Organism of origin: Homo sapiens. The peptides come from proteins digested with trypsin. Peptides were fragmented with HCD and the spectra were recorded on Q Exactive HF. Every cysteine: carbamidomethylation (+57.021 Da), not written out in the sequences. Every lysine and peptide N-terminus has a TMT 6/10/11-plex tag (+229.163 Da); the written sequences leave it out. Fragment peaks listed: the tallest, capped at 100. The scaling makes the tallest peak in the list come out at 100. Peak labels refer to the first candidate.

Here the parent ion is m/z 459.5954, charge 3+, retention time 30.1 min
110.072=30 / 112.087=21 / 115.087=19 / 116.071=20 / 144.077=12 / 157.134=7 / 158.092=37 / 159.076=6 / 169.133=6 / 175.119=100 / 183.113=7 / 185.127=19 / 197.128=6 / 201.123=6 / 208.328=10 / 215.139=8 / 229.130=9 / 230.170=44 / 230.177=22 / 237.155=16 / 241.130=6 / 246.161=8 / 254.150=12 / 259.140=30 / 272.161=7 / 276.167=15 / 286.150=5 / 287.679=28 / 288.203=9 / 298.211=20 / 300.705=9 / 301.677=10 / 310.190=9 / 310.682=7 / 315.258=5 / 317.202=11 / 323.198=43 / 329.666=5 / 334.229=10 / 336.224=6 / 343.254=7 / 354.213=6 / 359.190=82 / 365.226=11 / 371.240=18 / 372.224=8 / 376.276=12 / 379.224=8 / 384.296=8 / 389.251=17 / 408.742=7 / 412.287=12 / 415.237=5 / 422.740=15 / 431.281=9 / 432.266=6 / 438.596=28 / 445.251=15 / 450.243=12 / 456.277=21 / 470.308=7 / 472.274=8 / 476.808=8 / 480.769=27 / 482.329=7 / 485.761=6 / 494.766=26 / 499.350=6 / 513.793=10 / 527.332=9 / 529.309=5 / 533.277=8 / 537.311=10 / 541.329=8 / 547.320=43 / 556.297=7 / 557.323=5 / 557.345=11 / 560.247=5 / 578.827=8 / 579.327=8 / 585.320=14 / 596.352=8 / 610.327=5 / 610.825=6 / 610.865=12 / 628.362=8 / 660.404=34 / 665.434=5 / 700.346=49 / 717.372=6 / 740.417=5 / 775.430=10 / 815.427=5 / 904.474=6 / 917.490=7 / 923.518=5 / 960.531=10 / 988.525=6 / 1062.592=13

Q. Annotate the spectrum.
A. 175.119 = y1+, 276.167 = y2+, 389.251 = y3+, 547.320 = y5+, 660.404 = y6+, 775.430 = y7+, 904.474 = y8+, 317.202 = b1+, 237.155 = b2++, 301.677 = b3++, 717.372 = b4+, 359.190 = b4++, 917.490 = b6+, 988.525 = b7+, 494.766 = b7++, 158.092 = y1-NH3+, 259.140 = y2-NH3+, 371.240 = y3-H2O+, 372.224 = y3-NH3+, 529.309 = y5-H2O+, 456.277 = b2-NH3+, 585.320 = b3-NH3+, 700.346 = b4-NH3+, 450.243 = b6-H2O++, 485.761 = b7-H2O++, 960.531 = a7+, 157.134 = int AL-CO, 159.076 = int SA, 183.113 = int LS-H2O, 185.127 = int AL, 197.128 = int LT-H2O, 201.123 = int LS, 215.139 = int LT, 254.150 = int LSA-H2O, 272.161 = int LSA, 286.150 = int RE, 112.087 = imm. R-NH3, 230.170 = intact tag

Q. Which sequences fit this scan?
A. SREDLSALTR
Estimated confidence: 99%

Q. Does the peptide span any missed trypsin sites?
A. Total missed: 1 (after R2).

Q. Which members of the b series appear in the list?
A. b1, b2, b3, b4, b6 and b7.

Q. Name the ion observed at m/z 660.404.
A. The ion observed at m/z 660.404 is y6+. It represents the last 6 residues (LSALTR), charge 1+.

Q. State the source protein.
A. Tight junction protein ZO-3 (TJP3, O95049), residues 591 to 600.